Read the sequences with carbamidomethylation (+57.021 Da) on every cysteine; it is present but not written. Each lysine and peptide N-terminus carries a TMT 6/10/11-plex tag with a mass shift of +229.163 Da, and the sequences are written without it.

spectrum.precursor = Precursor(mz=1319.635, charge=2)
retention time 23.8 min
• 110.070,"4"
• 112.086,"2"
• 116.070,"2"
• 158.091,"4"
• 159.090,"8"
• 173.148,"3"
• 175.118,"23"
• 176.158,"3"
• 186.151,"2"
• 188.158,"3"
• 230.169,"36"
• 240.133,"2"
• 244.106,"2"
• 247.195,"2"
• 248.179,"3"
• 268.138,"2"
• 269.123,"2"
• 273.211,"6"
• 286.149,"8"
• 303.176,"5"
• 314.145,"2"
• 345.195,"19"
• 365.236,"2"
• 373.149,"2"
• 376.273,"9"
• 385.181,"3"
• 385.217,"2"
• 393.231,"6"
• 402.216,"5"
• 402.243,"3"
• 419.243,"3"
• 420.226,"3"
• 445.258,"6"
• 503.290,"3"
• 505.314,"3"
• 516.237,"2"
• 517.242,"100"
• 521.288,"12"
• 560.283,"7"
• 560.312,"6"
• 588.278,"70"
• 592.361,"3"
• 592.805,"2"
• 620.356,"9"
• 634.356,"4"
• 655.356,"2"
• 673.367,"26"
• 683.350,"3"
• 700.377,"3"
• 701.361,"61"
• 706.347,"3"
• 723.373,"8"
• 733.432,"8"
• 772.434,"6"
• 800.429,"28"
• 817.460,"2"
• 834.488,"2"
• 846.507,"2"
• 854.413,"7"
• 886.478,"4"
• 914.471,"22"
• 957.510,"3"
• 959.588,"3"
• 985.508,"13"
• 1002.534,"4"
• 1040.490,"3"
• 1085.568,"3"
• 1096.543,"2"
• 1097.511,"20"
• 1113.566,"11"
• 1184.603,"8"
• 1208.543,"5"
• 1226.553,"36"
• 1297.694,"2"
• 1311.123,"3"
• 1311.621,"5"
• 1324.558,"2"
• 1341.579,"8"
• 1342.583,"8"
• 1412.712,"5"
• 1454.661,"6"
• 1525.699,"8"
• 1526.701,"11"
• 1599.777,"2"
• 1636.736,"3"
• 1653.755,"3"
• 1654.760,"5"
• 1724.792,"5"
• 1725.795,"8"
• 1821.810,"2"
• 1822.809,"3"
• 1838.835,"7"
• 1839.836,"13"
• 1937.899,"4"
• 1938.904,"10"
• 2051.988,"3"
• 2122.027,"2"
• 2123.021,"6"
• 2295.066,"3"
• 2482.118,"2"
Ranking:
1. DGDAIVNAQAIDEGWMYGTVQR, secure, 99%
Mods: only the fixed ones | Intensity explained: 83% | Bond coverage: 21 of 21 | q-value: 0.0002 | Order not fixed by the main ion series: none
Matched peaks: 175.12 y1 +R; 303.18 y2 +Q; 402.24 y3 +V; 503.29 y4 +T; 560.31 y5 +G; 723.37 y6 +Y; 854.41 y7 +M; 1040.49 y8 +W; 1097.51 y9 +G; 1226.55 y10 +E; 1341.58 y11 +D; 1454.66 y12 +I; 1525.70 y13 +A; 1653.76 y14 +Q; 1724.79 y15 +A; 1838.84 y16 +N; 1937.90 y17 +V; 2122.03 y19 +AI; 345.20 b1 +D; 402.22 b2 +G; 517.24 b3 +D; 588.28 b4 +A; 701.36 b5 +I; 800.43 b6 +V; 914.47 b7 +N; 985.51 b8 +A; 1113.57 b9 +Q; 1184.60 b10 +A; 1297.69 b11 +I; 1412.71 b12 +D; 158.09 y1-NH3; 286.15 y2-NH3; 385.22 y3-NH3; 706.35 y6-NH3; 1208.54 y10-H2O; 1324.56 y11-NH3; 1636.74 y14-NH3; 1821.81 y16-NH3; 683.35 b5-H2O; 1096.54 b9-NH3; 560.28 a4; 673.37 a5; 772.43 a6; 886.48 a7; 957.51 a8; 1085.57 a9; 1311.12 prec-NH3^2; 244.11 int. GW; 314.15 int. NAQ; 373.15 int. EGW; 385.18 int. NAQA; 112.09 R-NH3 immonium; 159.09 W immonium; 230.17 intact tag; 1311.62 prec-NH3^2 isotope; 1342.58 y11 isotope; 1526.70 y13 isotope; 1654.76 y14 isotope; 1725.80 y15 isotope; 1822.81 y16-NH3 isotope; 1839.84 y16 isotope; 2123.02 y19 isotope

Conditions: Proteins were digested with trypsin. How were the ions fragmented? By HCD.